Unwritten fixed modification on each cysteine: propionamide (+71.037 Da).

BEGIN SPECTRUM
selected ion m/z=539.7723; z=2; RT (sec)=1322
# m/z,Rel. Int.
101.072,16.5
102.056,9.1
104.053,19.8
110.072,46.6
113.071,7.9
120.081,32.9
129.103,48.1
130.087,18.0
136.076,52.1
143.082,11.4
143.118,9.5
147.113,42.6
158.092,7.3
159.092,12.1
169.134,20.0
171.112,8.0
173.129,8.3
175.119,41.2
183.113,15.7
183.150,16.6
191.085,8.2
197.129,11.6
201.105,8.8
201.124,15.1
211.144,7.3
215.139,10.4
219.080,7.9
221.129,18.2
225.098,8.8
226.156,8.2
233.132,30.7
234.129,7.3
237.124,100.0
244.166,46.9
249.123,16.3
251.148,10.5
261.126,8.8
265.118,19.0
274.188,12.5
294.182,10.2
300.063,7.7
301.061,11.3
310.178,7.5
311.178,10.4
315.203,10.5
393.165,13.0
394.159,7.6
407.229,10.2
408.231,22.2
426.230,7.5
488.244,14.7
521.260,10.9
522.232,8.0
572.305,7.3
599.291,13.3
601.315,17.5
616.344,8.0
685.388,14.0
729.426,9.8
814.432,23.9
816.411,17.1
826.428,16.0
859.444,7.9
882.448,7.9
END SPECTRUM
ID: TYELEQAPK (very likely, 90%)
Theoretical neutral mass: 1077.5342 Da
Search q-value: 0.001
Neutral mass: 1077.530 Da
Order not shown by the fragments: T1-Y2, E5-Q6
Fragment annotation: a_2 237.124, Y immonium 136.076, y_1-H2O 129.103, y_2 244.166, y_1 147.113, y_7 814.432, b_2 265.118, y_1-NH3 130.087, Q immonium 101.072, y_6 685.388, y_3 315.203, E immonium 102.056, y_2-H2O 226.156, b_3 394.159, y_5 572.305

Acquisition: enzyme=trypsin. The mass spectrometer used for acquisition was Q Exactive.